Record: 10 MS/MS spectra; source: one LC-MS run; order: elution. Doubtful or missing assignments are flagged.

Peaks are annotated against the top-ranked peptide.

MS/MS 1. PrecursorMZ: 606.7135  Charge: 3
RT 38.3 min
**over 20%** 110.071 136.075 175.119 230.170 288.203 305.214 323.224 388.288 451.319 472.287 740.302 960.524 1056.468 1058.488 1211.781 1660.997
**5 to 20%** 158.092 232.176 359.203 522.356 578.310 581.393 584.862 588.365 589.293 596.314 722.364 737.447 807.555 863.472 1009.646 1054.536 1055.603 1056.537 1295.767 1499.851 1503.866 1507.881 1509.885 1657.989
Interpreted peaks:
451.319,y1 +K[TMTpro]
522.356,y2 +A
737.447,y4 +SQ
584.862,b6++
305.214,whole tag
Sequence: [TMTpro]-K[TMTpro]ATTASQAK[TMTpro] (80%)

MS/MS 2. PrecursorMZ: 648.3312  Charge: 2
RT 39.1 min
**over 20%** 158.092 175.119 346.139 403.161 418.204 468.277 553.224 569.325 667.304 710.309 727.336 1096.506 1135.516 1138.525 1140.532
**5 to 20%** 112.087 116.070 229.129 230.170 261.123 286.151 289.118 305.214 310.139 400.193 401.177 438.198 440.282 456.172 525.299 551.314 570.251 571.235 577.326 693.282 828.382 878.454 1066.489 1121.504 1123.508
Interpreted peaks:
175.119,y1 +R
418.204,y3 +QD
727.336,y6 +PPD
828.382,y7 +T
468.277,b1 +[TMTpro]-Y
569.325,b2 +T
878.454,b5 +PPD
158.092,y1-NH3
400.193,y3-H2O
401.177,y3-NH3
710.309,y6-NH3
551.314,b2-H2O
440.282,a1
310.139,internal PPD
438.198,internal PPDQ
456.172,internal PDQD
553.224,internal PPDQD
112.087,immonium R-NH3
305.214,whole tag
Sequence: [TMTpro]-YTPPDQDR (95%)
Chemical formula: C50[13C]7H87N13[15N]2O19
Order not shown by the fragments: P3-D5, Q6-D7

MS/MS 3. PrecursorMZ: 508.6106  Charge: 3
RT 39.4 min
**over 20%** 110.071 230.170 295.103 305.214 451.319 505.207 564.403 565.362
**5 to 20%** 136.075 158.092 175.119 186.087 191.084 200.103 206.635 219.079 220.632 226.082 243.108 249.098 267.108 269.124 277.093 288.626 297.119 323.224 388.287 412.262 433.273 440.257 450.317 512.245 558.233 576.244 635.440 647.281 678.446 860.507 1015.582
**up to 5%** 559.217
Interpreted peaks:
451.319,y1 +K[TMTpro]
564.403,y2 +I
635.440,y3 +A
219.079,b2 +M[Oxidation]A
505.207,b5 +TNA
576.244,b6 +A
647.281,b7 +A
860.507,y5-NH3
512.245,b6-CH4SO
558.233,b6-H2O
559.217,b6-NH3
191.084,a2
305.214,whole tag
Sequence: M[Oxidation]ATNAAAQNAIK[TMTpro] (99%)
Chemical formula: C57[13C]7H111N17[15N]2O21S
Order not shown by the fragments: M1-A2, T3-A5, Q8-N9

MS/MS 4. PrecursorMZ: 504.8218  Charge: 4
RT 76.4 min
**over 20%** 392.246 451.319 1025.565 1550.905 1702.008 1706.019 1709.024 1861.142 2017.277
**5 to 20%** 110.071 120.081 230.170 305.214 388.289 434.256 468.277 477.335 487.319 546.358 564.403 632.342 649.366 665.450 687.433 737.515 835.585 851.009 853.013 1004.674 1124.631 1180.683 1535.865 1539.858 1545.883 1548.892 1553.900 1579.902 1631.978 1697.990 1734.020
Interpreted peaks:
451.319,y1 +K[TMTpro]
564.403,y2 +L
665.450,y3 +T
1180.683,y8
737.515,b1 +[TMTpro]-K[TMTpro]
1004.674,b4 +VPA
305.214,whole tag
Sequence: [TMTpro]-K[TMTpro]VPAVPETLK[TMTpro] and a sodium ion in place of a proton (+21.982 Da), position not fixed by the fragments (40%)

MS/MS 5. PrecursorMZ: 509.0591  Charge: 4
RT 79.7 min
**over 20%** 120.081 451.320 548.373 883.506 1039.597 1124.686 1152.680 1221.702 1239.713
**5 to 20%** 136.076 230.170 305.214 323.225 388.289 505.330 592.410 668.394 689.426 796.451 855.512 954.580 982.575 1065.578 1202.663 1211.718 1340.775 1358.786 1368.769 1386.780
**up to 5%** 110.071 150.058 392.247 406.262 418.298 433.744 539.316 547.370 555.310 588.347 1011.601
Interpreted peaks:
451.320,y1 +K[TMTpro]
548.373,y2 +P
539.316,y12+++
418.298,b1 +[TMTpro]-L
689.426,b3 +RN[Deamidated]
883.506,b5 +GH
982.575,b6 +V
1039.597,b7 +G
1152.680,b8 +I
1239.713,b9 +S
1386.780,b10 +F
433.744,b5-NH3++
1221.702,b9-H2O
1368.769,b10-H2O
855.512,a5
954.580,a6
1011.601,a7
1124.686,a8
1211.718,a9
1358.786,a10
110.071,immonium H
120.081,immonium F
305.214,whole tag
Sequence: [TMTpro]-LRN[Deamidated]GHVGISFVPK[TMTpro] (99%)
Chemical formula: C81[13C]14H155N21[15N]4O23
Order not shown by the fragments: R2-N3, G4-H5

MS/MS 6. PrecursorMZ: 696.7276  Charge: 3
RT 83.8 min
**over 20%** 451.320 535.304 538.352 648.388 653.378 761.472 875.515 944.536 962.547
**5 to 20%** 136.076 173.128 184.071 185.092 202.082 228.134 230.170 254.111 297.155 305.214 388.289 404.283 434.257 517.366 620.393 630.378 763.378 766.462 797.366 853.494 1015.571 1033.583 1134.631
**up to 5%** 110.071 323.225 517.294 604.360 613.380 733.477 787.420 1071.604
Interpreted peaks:
451.320,y1 +K[TMTpro]
538.352,y2 +S
653.378,y3 +N[Deamidated]
766.462,y4 +L
853.494,y5 +S
434.257,b1 +[TMTpro]-E
535.304,b2 +T
648.388,b3 +L
761.472,b4 +L
875.515,b5 +N
962.547,b6 +S
1033.583,b7 +A
1134.631,b8 +T
517.294,b2-H2O
630.378,b3-H2O
944.536,b6-H2O
1015.571,b7-H2O
620.393,a3
733.477,a4
184.071,internal NS-H2O
202.082,internal NS
228.134,internal LN
305.214,whole tag
Sequence: [TMTpro]-ETLLNSATTSLN[Deamidated]SK[TMTpro] (99%)
Chemical formula: C77[13C]14H156N18[15N]4O32
Order not shown by the fragments: none

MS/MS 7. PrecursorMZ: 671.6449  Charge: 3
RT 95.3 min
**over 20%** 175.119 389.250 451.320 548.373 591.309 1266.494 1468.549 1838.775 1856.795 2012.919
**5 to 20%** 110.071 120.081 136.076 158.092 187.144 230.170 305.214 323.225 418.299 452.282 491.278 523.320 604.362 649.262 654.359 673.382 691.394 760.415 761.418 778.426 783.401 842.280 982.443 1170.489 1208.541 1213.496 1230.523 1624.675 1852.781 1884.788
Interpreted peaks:
175.119,y1 +R
389.250,y3 +TL
591.309,y5 +SD
982.443,y8 +EFD
1230.523,y10 +PE[Cation:Na]
452.282,b1 +[TMTpro]-F
523.320,b2 +A
654.359,b3 +M
783.401,b4 +E
1624.675,b11
158.092,y1-NH3
1213.496,y10-NH3
2012.919,parent
120.081,immonium F
305.214,whole tag
Sequence: [TMTpro]-FAMEPEEFDSDTLR + a sodium ion in place of a proton (+21.982 Da) (site open) (90%)

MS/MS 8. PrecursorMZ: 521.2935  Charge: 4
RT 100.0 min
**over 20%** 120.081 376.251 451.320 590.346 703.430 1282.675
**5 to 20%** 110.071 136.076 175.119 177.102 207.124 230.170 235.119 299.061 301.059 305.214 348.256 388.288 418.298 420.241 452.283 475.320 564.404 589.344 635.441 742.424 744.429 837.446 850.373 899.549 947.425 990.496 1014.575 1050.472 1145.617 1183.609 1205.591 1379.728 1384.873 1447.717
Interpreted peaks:
451.320,y1 +K[TMTpro]
564.404,y2 +L
635.441,y3 +A
1014.575,y6 +D[Cation:Na]IE
1145.617,y7 +M
1282.675,y8 +H
1379.728,y9 +P
376.251,b1 +[TMTpro]-A
475.320,b2 +V
590.346,b3 +D
703.430,b4 +I
1205.591,b8
1447.717,b10 +IE
348.256,a1
207.124,internal PH-CO
235.119,internal PH
110.071,immonium H
305.214,whole tag
Sequence: [TMTpro]-AVDIPHMDIEALK[TMTpro] with a sodium ion in place of a proton (+21.982 Da); the site is not settled (90%)

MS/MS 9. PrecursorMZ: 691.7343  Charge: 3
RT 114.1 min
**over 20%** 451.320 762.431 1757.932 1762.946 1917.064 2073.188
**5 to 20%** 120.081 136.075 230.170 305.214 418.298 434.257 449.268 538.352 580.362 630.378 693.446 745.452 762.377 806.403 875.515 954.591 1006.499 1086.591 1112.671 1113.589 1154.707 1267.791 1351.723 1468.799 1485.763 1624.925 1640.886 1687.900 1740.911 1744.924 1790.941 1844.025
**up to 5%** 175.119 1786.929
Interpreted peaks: none
Sequence: not identified

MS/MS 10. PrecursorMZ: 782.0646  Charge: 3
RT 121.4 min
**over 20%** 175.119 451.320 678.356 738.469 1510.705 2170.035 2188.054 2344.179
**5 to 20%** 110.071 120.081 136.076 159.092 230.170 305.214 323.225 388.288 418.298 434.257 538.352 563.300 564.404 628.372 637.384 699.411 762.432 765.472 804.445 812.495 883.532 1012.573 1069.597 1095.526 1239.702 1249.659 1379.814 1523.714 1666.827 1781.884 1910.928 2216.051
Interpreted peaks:
175.119,y1 +R
678.356,y5
1249.659,y10
1781.884,y15
1910.928,y16 +E
434.257,b1 +[TMTpro]-E
563.300,b2 +E
804.445,b4 +IQ
1095.526,b7 +PGD[Cation:Na]
1666.827,b12
1523.714,y13-NH3
2344.179,parent
120.081,immonium F
305.214,whole tag
Sequence: [TMTpro]-EEIQPGDMVIIDQFIDR, carrying a sodium ion in place of a proton (+21.982 Da) at an undetermined site (40%)

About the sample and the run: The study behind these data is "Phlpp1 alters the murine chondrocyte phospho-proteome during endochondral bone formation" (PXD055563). Sample from Mus musculus. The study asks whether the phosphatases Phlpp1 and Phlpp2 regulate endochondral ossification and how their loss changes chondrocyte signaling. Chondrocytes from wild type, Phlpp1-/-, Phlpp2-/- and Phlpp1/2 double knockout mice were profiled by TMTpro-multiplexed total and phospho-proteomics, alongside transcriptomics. The digest was prepared with trypsin. Acquisition was done on Orbitrap Fusion Lumos.